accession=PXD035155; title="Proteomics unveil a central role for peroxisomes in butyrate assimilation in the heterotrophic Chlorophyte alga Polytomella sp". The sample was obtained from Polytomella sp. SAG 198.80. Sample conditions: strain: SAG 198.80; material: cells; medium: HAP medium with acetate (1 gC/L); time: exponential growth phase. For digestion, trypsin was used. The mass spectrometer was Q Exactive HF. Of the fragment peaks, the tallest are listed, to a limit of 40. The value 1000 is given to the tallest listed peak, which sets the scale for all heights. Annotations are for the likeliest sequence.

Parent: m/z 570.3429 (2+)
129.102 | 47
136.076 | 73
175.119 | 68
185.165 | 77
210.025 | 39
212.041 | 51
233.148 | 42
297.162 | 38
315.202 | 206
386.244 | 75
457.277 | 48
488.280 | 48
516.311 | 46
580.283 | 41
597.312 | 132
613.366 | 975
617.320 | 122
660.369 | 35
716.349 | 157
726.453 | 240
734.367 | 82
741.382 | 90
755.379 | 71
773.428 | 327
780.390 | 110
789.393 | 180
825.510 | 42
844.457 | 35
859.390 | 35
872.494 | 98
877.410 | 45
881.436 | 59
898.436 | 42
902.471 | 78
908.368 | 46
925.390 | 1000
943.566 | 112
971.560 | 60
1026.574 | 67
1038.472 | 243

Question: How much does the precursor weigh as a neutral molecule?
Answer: 1138.671 Da, found by subtracting 1.00728 from the m/z and multiplying the difference by 2.

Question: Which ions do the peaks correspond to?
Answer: 129.102 y1-H2O, 315.202 y3, 386.244 y4, 457.277 y5, 613.366 y7, 726.453 y8, 825.510 y9

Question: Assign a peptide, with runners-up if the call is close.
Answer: ISNVLGVAAPAK
Probability: 99%
Could also be: none found

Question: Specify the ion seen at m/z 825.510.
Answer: What appears at m/z 825.510 is y9, namely the last 9 residues (VLGVAAPAK), charge 1+.

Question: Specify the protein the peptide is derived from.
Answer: Uncharacterized protein (PPAR00522_LOCUS16785, A0A7S0VE56, Polytomella parva), residues 282 to 293.

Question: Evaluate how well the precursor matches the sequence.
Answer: The deviation from the calculated m/z of 570.3428 is +0.2 ppm.

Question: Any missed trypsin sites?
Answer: Zero.